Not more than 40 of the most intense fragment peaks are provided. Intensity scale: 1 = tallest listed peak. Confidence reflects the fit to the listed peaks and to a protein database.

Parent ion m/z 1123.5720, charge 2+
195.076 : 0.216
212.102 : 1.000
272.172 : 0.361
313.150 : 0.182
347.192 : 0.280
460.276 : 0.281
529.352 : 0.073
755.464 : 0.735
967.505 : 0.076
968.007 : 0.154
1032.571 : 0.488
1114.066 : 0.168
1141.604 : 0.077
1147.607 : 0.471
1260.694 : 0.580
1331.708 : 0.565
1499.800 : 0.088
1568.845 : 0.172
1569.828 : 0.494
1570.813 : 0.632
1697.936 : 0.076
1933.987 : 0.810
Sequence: NPTPDYNLALDGGYPVVIAEK, 90%
Explained intensity: 66%
Bond coverage: 8 of 20
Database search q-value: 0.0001
Protein: Dipeptidase (PP_0203, Q88RC9)
Species: Pseudomonas putida
Order taken from the database: N1-P2, P4-L8, A9-L10, G12-Y14, P15-V17, A19-K21
Annotation: 212.10 b2; 1933.99 y18; 755.46 y7; 1331.71 y13; 1032.57 y10; 1147.61 y11; 460.28 y4; 347.19 y3; 195.08 b2-NH3; 313.15 b3; 968.01 y18++ 13C; 967.51 y18++

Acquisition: Species sampled: Pseudomonas putida KT2440. Proteolysis: trypsin. Measured on LTQ Orbitrap XL.